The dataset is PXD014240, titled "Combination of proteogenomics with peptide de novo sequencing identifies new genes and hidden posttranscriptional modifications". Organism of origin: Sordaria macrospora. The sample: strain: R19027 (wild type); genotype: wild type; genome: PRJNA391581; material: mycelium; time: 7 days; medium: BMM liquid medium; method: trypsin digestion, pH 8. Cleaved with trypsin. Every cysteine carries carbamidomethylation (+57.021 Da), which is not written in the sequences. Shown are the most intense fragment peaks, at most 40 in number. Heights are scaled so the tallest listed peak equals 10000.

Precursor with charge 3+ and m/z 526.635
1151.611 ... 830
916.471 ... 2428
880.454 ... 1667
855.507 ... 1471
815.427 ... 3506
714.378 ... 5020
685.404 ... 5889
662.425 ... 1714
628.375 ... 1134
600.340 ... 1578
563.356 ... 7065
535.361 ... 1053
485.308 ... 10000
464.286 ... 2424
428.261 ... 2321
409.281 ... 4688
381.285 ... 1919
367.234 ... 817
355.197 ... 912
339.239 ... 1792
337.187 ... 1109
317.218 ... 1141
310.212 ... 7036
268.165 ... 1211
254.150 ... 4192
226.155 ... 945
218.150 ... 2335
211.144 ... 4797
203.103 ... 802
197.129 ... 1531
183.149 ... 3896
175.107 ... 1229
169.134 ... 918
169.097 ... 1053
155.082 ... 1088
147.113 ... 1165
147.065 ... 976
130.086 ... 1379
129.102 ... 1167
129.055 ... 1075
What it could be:
#1 PLVVPGVTTNDPAVAK [0.99]
Explained intensity: 78% | Bond coverage: 12 of 15 | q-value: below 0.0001 | Protein match: Proteinase inhibitor I78 (SMACR_03762, A0A8S8ZMD2) | Organism: Sordaria macrospora
Marked peaks: {"129.102": "y1-H2O", "130.086": "y1-NH3", "147.113": "y1", "155.082": "internal-PG", "169.097": "internal-PA", "169.134": "internal-VP-CO", "175.107": "internal-TT-CO", "183.149": "a2", "197.129": "internal-VP", "203.103": "internal-TT", "211.144": "b2", "218.150": "y2", "254.150": "internal-VPG", "268.165": "internal-PAV", "310.212": "b3", "317.218": "y3", "355.197": "internal-PGVT", "381.285": "a4", "409.281": "b4", "485.308": "y5", "535.361": "a6", "563.356": "b6", "600.340": "y6", "662.425": "b7", "714.378": "y7", "815.427": "y8", "916.471": "y9", "1151.611": "y12-H2O"}